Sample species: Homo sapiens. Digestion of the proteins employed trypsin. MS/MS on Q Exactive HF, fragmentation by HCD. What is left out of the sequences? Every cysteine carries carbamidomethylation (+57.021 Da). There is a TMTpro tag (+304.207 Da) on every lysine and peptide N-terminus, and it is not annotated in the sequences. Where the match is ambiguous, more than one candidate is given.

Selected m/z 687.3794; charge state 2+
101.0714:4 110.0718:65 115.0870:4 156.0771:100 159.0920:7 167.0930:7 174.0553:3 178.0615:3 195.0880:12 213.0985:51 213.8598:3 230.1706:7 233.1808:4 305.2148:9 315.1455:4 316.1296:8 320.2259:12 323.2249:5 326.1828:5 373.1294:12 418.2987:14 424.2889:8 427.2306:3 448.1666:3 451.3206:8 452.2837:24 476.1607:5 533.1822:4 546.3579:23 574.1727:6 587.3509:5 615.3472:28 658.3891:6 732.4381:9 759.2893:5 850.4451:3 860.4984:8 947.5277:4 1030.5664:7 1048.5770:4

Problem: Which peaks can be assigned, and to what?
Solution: 101.0714 immonium Q; 110.0718 immonium H; 156.0771 y1; 159.0920 immonium W; 195.0880 y2-H2O; 213.0985 y2; 305.2148 tag ion; 315.1455 int(QW); 326.1828 y3; 418.2987 b1; 427.2306 y4; 546.3579 b2; 732.4381 b3; 860.4984 b4; 947.5277 b5; 1030.5664 b6-H2O; 1048.5770 b6

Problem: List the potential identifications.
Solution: LQWQSTLGH
Confidence: 99%

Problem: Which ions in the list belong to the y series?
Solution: y1, y2, y3 and y4.

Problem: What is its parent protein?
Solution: Cullin-4B (CUL4B, Q13620), residues 721 to 729.